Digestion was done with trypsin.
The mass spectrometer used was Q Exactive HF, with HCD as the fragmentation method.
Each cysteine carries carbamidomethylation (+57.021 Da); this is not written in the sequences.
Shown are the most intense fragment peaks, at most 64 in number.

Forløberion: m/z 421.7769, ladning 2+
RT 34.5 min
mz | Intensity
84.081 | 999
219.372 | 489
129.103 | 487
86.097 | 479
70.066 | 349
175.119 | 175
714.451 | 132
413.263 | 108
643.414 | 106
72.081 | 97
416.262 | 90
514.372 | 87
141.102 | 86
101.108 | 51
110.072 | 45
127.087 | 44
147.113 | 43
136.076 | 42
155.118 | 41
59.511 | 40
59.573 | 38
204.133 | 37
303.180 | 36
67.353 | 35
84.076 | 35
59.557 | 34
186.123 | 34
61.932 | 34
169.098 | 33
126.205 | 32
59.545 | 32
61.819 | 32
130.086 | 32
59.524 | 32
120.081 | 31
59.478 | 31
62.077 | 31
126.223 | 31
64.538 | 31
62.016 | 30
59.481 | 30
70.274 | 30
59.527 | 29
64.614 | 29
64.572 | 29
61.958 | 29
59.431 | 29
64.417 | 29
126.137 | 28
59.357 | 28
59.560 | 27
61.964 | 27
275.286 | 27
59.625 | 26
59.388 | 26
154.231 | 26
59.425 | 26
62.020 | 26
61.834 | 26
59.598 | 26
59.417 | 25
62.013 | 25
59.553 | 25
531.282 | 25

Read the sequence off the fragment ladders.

The precursor has m/z 421.7769 and charge 2+, which gives a neutral mass of 841.539 Da.

Stepping through the y ions from the C-terminus, beginning from water plus a proton (19.018):
y1 175.119: +156.101 = R
y? 514.372: +339.253 = an unread stretch
y? 643.414: +129.042 = E
y? 714.451: +71.037 = A
The gap from the last y ion to the whole peptide (MH+) is 128.10, which corresponds to K

Together the steps give KAE(339.253 Da)R, with each open stretch written as its mass.

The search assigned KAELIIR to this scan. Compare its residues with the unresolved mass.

339.253 Da is LII, whose residues add up to 339.252.
The peptide's calculated mass is 841.539 Da.

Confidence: high
Fragment matches: immonium K-NH3 (84.081), immonium L/I (86.097), y1 (175.119), y6 (714.451), parent-NH3²⁺ (413.263), y5 (643.414), y4 (514.372), a1 (101.108)